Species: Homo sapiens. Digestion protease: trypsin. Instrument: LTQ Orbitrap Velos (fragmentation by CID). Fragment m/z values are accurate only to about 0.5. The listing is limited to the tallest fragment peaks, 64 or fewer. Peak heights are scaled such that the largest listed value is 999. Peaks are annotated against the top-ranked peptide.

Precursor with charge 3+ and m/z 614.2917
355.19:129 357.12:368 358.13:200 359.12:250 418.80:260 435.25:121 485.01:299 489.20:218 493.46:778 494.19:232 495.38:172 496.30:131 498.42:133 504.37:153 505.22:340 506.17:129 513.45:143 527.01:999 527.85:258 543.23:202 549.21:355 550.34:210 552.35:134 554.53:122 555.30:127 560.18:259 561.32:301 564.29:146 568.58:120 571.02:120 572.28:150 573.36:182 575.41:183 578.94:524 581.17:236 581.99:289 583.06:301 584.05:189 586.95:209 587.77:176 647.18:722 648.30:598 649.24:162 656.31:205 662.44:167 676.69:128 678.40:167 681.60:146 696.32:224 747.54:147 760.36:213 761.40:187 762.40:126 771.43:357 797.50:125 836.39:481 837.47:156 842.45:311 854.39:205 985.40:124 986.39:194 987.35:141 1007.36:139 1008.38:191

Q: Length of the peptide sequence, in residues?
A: Number of residues: 16.

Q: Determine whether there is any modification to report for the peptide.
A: The answer is yes: a heavy SILAC label on R1 and a heavy SILAC label on R16.

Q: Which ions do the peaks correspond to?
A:
- y3 +SYR(+10), 435.25
- y4 +N, 549.21
- y5 +F, 696.32
- y6 +T, 797.50
- y7 +G, 854.39
- b3 +R(+10)TS, 355.19
- b5 +ST, 543.23
- b6 +L, 656.31
- b7 +D, 771.43
- b9(2+) +SE, 494.19
- b11(2+) +GT, 573.36
- b12(2+) +F, 647.18
- b14(2+) +NS, 747.54

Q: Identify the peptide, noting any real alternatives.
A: R(+10)TSSTLDSEGTFNSYR(+10)
P(correct): 99%
Could also be: none found